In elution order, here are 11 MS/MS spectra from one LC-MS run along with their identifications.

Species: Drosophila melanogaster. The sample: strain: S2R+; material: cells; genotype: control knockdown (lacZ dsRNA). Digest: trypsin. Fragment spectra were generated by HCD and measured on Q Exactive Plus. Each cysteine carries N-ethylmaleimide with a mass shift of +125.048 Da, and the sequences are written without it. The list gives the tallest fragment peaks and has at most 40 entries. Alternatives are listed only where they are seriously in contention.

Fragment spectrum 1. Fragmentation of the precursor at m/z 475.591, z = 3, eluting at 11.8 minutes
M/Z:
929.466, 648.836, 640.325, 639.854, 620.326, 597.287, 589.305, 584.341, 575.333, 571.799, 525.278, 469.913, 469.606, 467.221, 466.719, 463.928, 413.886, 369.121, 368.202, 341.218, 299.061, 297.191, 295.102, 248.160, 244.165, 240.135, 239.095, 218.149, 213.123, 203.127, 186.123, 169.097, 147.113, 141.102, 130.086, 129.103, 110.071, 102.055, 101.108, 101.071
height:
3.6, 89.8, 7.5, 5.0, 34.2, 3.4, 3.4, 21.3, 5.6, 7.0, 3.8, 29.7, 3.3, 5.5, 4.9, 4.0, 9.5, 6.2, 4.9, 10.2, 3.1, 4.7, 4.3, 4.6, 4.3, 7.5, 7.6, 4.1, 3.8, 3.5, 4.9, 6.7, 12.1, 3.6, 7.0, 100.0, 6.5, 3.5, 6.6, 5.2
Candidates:
1. KGPGRPPGSTNQTK [0.99]
Mods: none; Chemical formula: C59H101N21O20; Explained intensity: 73%; Organism: Drosophila melanogaster
Peak identities: {"y1-H2O": 129.10, "y13(2+)": 648.84, "y12(2+)": 620.33, "precursor-NH3(3+)": 469.91, "y1": 147.11, "y12(3+)": 413.89, "y13-NH3(2+)": 640.33, "y11(2+)": 571.80, "y1-NH3": 130.09, "b2-NH3": 169.10, "a1": 101.11, "immonium Q": 101.07, "int(GPGR)": 368.20, "b2": 186.12, "y2": 248.16, "b11(2+)": 525.28, "y9": 929.47, "b12(2+)": 589.31}

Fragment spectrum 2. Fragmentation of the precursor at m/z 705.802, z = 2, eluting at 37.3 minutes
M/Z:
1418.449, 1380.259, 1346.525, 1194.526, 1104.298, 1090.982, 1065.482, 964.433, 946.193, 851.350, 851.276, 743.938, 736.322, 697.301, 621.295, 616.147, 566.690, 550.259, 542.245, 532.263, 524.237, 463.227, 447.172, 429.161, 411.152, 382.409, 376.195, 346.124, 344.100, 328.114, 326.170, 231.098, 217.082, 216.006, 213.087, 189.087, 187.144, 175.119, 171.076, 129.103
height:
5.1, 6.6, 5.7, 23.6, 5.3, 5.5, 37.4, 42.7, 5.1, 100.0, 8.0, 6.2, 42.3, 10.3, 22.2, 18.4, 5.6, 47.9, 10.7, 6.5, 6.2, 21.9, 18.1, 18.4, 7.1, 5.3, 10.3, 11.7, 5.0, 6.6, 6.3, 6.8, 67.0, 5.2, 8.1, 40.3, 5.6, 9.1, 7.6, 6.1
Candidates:
1. SEETLDDASSSNR [0.99]
Mods: none; Chemical formula: C53H87N17O28; Explained intensity: 80%; Organism: Drosophila melanogaster
Peak identities: {"y8": 851.35, "b2": 217.08, "y5": 550.26, "y9": 964.43, "y7": 736.32, "a2": 189.09, "y10": 1065.48, "y11": 1194.53, "y6": 621.30, "y4": 463.23, "b4-H2O": 429.16, "b4": 447.17, "b3": 346.12, "b5-H2O": 542.25, "y3": 376.20, "y1": 175.12, "int(ET-H2O)": 213.09, "int(ET)": 231.10, "b3-H2O": 328.11, "y10-H2O(2+)": 524.24}

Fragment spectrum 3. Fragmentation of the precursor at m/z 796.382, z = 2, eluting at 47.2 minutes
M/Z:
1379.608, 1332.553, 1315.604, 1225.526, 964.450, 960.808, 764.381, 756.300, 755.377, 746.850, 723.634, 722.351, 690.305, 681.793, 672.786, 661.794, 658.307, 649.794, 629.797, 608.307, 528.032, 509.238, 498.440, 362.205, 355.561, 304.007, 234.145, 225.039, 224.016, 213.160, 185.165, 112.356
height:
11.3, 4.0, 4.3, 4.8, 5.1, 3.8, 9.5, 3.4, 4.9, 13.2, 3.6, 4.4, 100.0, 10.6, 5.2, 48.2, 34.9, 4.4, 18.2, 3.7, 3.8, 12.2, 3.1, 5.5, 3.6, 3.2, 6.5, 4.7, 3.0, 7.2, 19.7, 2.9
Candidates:
1. VIGPGGM(+15.99)NQNVM(+15.99)QSK [0.99]
Mods: oxidation on M7 and oxidation on M12; Chemical formula: C64H110N20O23S2; Explained intensity: 86%; Organism: Drosophila melanogaster
Peak identities: {"y13(2+)": 690.31, "y12(2+)": 661.79, "y13-CH4SO(2+)": 658.31, "a2": 185.17, "y12-CH4SO(2+)": 629.80, "y14(2+)": 746.85, "y4": 509.24, "y13": 1379.61, "y13-NH3(2+)": 681.79, "precursor-CH4SO(2+)": 764.38, "b2": 213.16, "y2": 234.15, "y3": 362.21, "y8": 964.45, "y11": 1225.53, "y6": 722.35, "y13-CH4SO": 1315.60, "y5": 608.31}

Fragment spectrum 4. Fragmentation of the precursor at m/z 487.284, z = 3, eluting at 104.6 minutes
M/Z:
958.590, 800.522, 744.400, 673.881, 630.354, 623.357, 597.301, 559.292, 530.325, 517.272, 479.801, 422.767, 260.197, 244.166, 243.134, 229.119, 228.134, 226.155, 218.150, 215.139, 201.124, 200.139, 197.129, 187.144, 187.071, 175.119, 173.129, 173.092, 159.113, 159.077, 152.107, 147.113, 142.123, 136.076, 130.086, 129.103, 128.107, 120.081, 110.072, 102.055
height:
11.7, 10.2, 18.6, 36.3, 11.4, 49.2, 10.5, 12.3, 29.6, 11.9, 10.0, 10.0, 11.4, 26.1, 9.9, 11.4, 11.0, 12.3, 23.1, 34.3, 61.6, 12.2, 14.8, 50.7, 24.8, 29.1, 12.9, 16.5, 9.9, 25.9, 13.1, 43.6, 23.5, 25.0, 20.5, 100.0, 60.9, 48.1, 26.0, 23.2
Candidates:
1. LTGETGTDLKLIAK [0.99]
Mods: none; Chemical formula: C64H114N16O22; Explained intensity: 62%; Organism: Drosophila melanogaster
Peak identities: {"y1-H2O": 129.10, "y2-NH3": 201.12, "a2": 187.14, "y12(2+)": 623.36, "y1": 147.11, "y13(2+)": 673.88, "b2": 215.14, "y10(2+)": 530.33, "a3": 244.17, "int(TG)": 159.08, "int(GE)": 187.07, "immonium E": 102.06, "y2": 218.15, "y1-NH3": 130.09, "b2-H2O": 197.13, "y2-H2O": 200.14, "y9": 958.59, "int(DL)": 229.12, "y7": 800.52, "y9(2+)": 479.80}

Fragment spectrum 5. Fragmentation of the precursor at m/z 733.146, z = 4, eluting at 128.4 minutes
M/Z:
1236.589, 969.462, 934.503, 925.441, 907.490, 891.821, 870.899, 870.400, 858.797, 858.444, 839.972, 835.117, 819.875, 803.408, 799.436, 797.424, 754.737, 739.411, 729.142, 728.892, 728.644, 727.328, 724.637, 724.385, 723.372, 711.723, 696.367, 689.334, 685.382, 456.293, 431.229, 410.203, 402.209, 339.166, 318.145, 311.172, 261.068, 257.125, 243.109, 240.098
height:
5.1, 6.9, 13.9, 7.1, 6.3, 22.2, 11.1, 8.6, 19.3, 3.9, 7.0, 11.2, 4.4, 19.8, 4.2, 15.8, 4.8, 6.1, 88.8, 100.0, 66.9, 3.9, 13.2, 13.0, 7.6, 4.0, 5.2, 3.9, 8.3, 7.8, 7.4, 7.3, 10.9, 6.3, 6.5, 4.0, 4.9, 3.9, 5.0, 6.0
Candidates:
1. QQVALQEIRHEIDQTKPEVEQVRR [0.90]
Mods: none; Chemical formula: C124H209N41O41; Explained intensity: 68%; Organism: Drosophila melanogaster
Peak identities: {"precursor-NH3(4+)": 728.89, "precursor-NH3(4+) isotope": 729.14, "precursor-H2O(4+)": 728.64, "y22(3+)": 891.82, "y21(3+)": 858.80, "b7": 797.42, "y23(3+)": 934.50, "y20(3+)": 835.12, "y11(2+)": 685.38, "b4-NH3": 410.20, "b3-NH3": 339.17, "b2-NH3": 240.10, "y18(3+)": 754.74, "y13(2+)": 799.44, "y17(3+)": 711.72, "b2": 257.13}

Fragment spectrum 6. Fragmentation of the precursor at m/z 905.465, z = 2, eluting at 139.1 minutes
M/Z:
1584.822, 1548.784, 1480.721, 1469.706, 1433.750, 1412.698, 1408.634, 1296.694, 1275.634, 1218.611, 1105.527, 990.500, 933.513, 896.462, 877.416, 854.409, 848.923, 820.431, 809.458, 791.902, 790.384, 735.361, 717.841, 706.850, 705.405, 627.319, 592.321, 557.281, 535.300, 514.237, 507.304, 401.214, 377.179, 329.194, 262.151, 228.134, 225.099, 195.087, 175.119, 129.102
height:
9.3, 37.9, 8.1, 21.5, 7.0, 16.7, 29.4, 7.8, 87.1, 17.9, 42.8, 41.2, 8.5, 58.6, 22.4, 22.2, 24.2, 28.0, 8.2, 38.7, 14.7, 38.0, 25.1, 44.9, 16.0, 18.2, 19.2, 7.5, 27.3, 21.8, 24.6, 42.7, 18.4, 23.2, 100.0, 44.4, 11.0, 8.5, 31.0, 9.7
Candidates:
1. INIGHGIDLSYLHDSR [0.99]
Mods: none; Chemical formula: C79H124N24O25; Explained intensity: 82%; Organism: Drosophila melanogaster
Peak identities: {"y2": 262.15, "y11": 1275.63, "precursor-H2O(2+)": 896.46, "y12(2+)": 706.85, "b2": 228.13, "y9": 1105.53, "y8": 990.50, "y14(2+)": 791.90, "y13(2+)": 735.36, "b14": 1548.78, "y1": 175.12, "b8": 820.43, "b5": 535.30, "a5": 507.30, "y15(2+)": 848.92, "y7": 877.42, "y4": 514.24, "y13": 1469.71, "b6": 592.32, "y3": 377.18, "y5": 627.32, "y10": 1218.61, "y12": 1412.70, "b7": 705.41, "y6": 790.38, "int(GH)": 195.09, "b9": 933.51, "b12": 1296.69, "b13": 1433.75}

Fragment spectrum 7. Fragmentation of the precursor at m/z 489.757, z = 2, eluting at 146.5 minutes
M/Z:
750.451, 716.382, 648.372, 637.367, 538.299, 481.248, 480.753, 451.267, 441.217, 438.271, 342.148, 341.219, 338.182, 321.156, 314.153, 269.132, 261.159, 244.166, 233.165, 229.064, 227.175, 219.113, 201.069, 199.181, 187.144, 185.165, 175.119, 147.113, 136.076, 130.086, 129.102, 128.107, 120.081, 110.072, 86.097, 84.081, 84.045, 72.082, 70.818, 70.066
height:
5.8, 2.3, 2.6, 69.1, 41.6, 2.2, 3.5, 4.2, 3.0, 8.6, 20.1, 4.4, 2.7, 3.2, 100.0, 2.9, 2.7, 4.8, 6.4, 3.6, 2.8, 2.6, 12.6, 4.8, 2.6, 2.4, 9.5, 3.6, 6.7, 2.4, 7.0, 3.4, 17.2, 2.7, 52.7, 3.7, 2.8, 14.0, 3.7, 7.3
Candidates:
1. CLVSLYR [0.99]
Mods: only the fixed ones; Chemical formula: C44H71N11O12S; Explained intensity: 77%; Organism: Drosophila melanogaster
Peak identities: {"a2": 314.15, "y5": 637.37, "immonium L/I": 86.10, "y4": 538.30, "b2": 342.15, "immonium V": 72.08, "a1": 201.07, "y1": 175.12, "immonium Y": 136.08, "y6": 750.45, "y3": 451.27, "precursor-H2O(2+)": 480.75, "y2-NH3": 321.16, "b3": 441.22, "y2": 338.18, "precursor-NH3(2+)": 481.25}

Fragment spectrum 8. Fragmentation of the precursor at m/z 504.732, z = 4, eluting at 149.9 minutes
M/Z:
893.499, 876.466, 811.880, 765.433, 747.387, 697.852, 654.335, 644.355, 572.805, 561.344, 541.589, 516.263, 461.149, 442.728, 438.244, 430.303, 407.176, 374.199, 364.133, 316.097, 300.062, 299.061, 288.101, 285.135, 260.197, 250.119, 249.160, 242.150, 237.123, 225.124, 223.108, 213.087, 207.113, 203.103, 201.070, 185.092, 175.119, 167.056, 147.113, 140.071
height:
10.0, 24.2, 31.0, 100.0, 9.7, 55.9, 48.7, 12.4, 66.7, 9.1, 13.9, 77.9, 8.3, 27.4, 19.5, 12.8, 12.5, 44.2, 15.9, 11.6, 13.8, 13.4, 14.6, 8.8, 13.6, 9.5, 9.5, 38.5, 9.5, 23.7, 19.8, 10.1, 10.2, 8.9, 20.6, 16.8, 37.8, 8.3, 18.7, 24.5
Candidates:
1. ETYCSYIFHPGRFDR [0.99]
Mods: only the fixed ones; Chemical formula: C92H126N24O26S; Explained intensity: 50%; Organism: Drosophila melanogaster
Peak identities: {"y8(2+)": 516.26, "y9(2+)": 572.81, "y11(2+)": 697.85, "y10(2+)": 654.34, "y6(2+)": 374.20, "y1": 175.12, "y12(2+)": 811.88, "y7(2+)": 442.73, "int(CS-CO)": 288.10, "y12(3+)": 541.59, "int(CS)": 316.10, "b2-H2O": 213.09, "y6": 747.39, "a2": 203.10, "int(FH)": 285.14}

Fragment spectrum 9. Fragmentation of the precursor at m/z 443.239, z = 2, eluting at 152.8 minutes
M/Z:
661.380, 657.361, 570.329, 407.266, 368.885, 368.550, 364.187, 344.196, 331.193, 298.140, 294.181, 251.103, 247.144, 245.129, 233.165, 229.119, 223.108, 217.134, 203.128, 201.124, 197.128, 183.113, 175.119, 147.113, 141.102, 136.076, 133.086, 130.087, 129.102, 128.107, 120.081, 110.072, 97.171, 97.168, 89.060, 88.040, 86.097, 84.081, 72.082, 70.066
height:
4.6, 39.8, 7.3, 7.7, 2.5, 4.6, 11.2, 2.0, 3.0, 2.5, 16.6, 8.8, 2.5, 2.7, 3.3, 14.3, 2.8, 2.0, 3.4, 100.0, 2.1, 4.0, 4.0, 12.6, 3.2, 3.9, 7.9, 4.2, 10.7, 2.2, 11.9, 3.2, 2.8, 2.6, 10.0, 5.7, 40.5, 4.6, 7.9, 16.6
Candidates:
1. DLSYLFK [0.99]
Mods: none; Chemical formula: C43H64N8O12; Explained intensity: 76%; Organism: Drosophila melanogaster
Peak identities: {"a2": 201.12, "immonium L/I": 86.10, "y5": 657.36, "y2": 294.18, "b2": 229.12, "y1": 147.11, "immonium F": 120.08, "int(LSY)": 364.19, "y1-H2O": 129.10, "int(SY)": 251.10, "y3": 407.27, "y4": 570.33, "a1": 88.04, "immonium K-NH3": 84.08, "y1-NH3": 130.09, "immonium Y": 136.08, "int(SY-CO)": 223.11, "b3-H2O": 298.14}

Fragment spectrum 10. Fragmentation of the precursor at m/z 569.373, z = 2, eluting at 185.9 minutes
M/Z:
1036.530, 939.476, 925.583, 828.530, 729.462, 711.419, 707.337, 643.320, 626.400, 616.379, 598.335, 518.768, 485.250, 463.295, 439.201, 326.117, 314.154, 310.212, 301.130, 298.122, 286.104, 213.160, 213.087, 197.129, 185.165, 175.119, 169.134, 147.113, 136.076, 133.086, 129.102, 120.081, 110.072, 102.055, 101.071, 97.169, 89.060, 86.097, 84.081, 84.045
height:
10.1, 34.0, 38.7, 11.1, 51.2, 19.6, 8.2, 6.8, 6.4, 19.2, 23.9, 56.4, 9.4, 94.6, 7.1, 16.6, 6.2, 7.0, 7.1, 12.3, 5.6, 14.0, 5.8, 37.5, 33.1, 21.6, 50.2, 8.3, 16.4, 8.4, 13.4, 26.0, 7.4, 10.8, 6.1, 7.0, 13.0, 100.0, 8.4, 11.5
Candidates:
1. LVPVLNTILR [0.99]
Mods: none; Chemical formula: C53H96N14O13; Explained intensity: 56%
Peak identities: {"immonium L/I": 86.10, "y8(2+)": 463.30, "y6": 729.46, "int(VP-CO)": 169.13, "y8": 925.58, "int(VP)": 197.13, "a2": 185.17, "y1": 175.12, "y5": 616.38, "b2": 213.16, "y7": 828.53, "b3": 310.21}

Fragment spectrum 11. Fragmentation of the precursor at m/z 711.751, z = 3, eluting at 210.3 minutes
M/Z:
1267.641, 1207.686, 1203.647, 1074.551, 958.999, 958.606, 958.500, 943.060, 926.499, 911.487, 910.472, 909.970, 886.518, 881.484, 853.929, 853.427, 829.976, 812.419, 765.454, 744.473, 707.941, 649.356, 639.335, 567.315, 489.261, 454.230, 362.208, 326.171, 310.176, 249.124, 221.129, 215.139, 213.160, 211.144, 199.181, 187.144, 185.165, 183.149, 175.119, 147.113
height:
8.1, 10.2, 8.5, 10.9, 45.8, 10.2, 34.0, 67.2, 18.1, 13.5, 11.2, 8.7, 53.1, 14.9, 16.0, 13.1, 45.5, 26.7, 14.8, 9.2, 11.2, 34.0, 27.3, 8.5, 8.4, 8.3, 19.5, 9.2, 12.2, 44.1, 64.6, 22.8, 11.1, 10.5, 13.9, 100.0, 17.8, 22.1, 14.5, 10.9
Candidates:
1. TFLIEDQSLKTIQSILKR [0.90]
Mods: none; Chemical formula: C96H165N25O29; Explained intensity: 39%
Peak identities: {"y16(2+)": 943.06, "a2": 221.13, "y15(2+)": 886.52, "y14(2+)": 829.98, "b2": 249.12, "b3": 362.21, "y13(2+)": 765.45, "y1": 175.12, "y12(2+)": 707.94, "y8": 958.61, "y6": 744.47}